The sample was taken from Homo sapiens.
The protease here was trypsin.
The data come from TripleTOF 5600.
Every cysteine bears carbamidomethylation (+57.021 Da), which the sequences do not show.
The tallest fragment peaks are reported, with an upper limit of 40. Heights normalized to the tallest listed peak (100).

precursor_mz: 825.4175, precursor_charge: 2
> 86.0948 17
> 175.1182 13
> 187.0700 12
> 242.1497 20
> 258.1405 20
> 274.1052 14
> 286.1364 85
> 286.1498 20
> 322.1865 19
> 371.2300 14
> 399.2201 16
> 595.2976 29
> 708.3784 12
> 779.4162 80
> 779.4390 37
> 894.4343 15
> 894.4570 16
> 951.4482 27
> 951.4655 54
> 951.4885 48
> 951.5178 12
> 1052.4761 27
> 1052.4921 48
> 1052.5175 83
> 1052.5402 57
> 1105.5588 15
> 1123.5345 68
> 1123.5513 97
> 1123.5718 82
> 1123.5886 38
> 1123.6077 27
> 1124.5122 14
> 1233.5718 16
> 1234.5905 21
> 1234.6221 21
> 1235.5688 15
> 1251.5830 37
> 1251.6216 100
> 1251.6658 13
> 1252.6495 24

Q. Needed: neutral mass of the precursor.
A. Evaluating 2 × (m/z − 1.00728) gives 1648.820 Da.

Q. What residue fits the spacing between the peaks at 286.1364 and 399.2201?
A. The difference is 113.0837, which corresponds to leucine or isoleucine (L/I), residue mass 113.0841.

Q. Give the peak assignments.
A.
ion	m/z
y1	175.1182
y2	322.1865
y4	595.2976
y5	708.3784
y6	779.4162
y7	894.4570
y8	951.4655
y9	1052.5175
y10	1123.5513
y11	1251.6216
b2	187.0700
b3	286.1364
b4	399.2201
y10-H2O	1105.5588
y11-NH3	1234.5905
a3	258.1405
internal-IQ	242.1497
immonium L/I	86.0948

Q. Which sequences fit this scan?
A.
  ADVIQATGDAICIFR (high)

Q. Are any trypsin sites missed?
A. Zero missed sites.

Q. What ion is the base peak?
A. m/z: 1251.6216 | Ion: y11 | Description: the last 11 residues (QATGDAICIFR), charge 1+